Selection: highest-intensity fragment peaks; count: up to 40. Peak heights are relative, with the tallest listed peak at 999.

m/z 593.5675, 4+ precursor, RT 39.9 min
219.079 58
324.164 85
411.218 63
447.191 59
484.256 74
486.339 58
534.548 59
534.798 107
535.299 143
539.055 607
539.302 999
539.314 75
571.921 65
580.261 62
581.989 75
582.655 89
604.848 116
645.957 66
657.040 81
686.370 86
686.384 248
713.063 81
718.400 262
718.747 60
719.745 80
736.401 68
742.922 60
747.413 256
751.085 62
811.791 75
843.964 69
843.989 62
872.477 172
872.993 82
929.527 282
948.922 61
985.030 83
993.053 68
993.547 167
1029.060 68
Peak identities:
mz,ion
604.848,y9++
686.370,y10++ +Y
742.922,y11++ +I
843.964,y13++ +TT
872.477,y14++ +G
581.989,y14+++
993.053,y16++ +QL
718.400,y18+++ +PA
539.055,y18++++
747.413,y19+++ +S
219.079,b2+ +MS
539.302,y18++++ isotope
Possible identities:
1. MSPAQLGTTIYKEFEKRKML, probability 90%
Mods: none
Calculated mass: 2370.2440 Da
Precursor mass error: -1.3 ppm
Backbone bonds with an ion: 8 of 19
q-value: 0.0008
Organism: Mus musculus
Order not fixed by the main ion series: P3-A4, Q5-L6, K12-L20

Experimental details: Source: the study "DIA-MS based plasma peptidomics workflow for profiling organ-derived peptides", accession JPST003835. Sample source (organism): Mus musculus. Conditions of this sample: material: pancreas; extract: endogenous peptide extract. The peptides under study were measured in the absence of a protease digestion step. Acquisition was done on timsTOF HT.